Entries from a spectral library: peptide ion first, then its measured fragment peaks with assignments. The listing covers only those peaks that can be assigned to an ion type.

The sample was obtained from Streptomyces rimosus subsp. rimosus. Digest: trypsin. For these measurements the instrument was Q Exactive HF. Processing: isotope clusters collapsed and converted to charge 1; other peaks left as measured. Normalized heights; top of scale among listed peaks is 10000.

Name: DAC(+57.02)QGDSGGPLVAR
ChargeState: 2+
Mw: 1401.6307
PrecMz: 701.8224
peaks:
- moz: 133.044
  relInt: 5919
  ann: "immonium C(cam)"
- moz: 159.077
  relInt: 1273
  ann: "a2"
- moz: 175.120
  relInt: 4398
  ann: "y1"
- moz: 187.072
  relInt: 1922
  ann: "b2"
- moz: 246.157
  relInt: 3395
  ann: "y2"
- moz: 284.196
  relInt: 1122
  ann: "LVA internal"
- moz: 345.226
  relInt: 1099
  ann: "y3"
- moz: 347.103
  relInt: 2946
  ann: "b3"
- moz: 381.253
  relInt: 910
  ann: "PLVA internal"
- moz: 555.361
  relInt: 1531
  ann: "y5"
- moz: 612.385
  relInt: 1279
  ann: "y6"
- moz: 669.405
  relInt: 3076
  ann: "y7"
- moz: 756.440
  relInt: 5433
  ann: "y8"
- moz: 871.464
  relInt: 2066
  ann: "y9"
- moz: 928.487
  relInt: 10000
  ann: "y10"
- moz: 1038.532
  relInt: 1262
  ann: "y11-18"
- moz: 1039.521
  relInt: 1432
  ann: "y11-17"
- moz: 1056.548
  relInt: 3659
  ann: "y11"
- moz: 1058.430
  relInt: 1278
  ann: "b11"
Certainty: 0.99